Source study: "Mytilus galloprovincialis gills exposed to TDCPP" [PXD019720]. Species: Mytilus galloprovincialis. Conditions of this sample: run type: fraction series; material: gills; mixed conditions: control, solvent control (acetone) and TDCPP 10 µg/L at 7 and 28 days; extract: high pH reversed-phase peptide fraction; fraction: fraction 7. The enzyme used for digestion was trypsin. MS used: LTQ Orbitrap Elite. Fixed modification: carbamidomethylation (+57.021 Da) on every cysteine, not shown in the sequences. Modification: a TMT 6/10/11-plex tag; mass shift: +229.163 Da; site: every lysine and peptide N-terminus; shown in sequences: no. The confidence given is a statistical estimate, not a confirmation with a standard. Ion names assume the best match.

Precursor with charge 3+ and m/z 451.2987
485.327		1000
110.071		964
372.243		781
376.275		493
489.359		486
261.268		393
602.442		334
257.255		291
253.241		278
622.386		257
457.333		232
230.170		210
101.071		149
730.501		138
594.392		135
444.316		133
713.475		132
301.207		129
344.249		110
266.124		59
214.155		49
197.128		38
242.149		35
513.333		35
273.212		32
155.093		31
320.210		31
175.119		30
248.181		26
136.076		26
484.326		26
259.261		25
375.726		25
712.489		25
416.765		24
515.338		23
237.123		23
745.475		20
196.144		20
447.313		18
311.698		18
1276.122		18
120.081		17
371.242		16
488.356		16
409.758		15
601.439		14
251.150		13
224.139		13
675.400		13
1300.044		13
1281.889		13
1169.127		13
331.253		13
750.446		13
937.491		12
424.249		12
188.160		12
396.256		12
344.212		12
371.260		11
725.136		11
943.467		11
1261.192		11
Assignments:
| m/z | ion |
|---|---|
| 376.275 | y(1) +K |
| 489.359 | y(2) +I |
| 602.442 | y(3) +L |
| 730.501 | y(4) +Q |
| 301.207 | b(1) +A |
| 372.243 | b(2) +A |
| 485.327 | b(3) +I |
| 622.386 | b(4) +H |
| 311.698 | b(4)++ |
| 750.446 | b(5) +Q |
| 375.726 | b(5)++ |
| 712.489 | y(4)-H2O |
| 713.475 | y(4)-NH3 |
| 273.212 | a(1) |
| 344.249 | a(2) |
| 457.333 | a(3) |
| 594.392 | a(4) |
| 214.155 | int(QL-CO) |
| 242.149 | int(QL) |
| 251.150 | int(IH) |
| 266.124 | int(HQ) |
| 101.071 | imm(Q) |
| 110.071 | imm(H) |
| 230.170 | whole tag |
Sequence: AAIHQLIK
Chance of being right: 0.99
Mods: only the fixed ones; Error: -0.8 ppm; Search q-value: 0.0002; Protein match: Dihydropteridine reductase (MGAL_10B048797, A0A8B6E8V1)